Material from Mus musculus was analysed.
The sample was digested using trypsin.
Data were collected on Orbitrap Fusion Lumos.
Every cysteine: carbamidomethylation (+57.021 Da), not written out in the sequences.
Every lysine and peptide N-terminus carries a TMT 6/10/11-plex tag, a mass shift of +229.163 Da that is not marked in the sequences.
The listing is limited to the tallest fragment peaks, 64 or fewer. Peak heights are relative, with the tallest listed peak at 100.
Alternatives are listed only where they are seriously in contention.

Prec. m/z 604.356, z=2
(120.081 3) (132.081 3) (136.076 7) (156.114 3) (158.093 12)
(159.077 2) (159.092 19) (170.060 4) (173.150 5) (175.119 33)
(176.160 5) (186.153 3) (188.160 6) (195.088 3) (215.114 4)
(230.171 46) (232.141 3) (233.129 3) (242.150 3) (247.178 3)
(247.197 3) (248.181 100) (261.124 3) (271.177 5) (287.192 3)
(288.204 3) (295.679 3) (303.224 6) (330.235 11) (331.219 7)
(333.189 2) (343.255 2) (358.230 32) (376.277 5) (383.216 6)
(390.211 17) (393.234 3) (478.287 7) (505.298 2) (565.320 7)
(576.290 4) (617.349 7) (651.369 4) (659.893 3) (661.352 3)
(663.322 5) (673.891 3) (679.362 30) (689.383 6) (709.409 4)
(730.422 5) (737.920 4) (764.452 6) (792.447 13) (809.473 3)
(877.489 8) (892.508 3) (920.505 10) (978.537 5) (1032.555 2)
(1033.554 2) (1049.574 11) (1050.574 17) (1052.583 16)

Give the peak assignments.
175.119 y1
288.204 y2
730.422 y6
877.489 y7
331.219 b1
478.287 b2
565.320 b3
679.362 b4
792.447 b5
920.505 b6
158.093 y1-NH3
271.177 y2-NH3
661.352 b4-H2O
303.224 a1
651.369 a4
764.452 a5
892.508 a6
120.081 F immonium
230.171 tag ion

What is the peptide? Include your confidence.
{"TFSNLQIR": "99%"}

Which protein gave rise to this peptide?
Glial fibrillary acidic protein (Gfap, P03995), residues 380 to 387.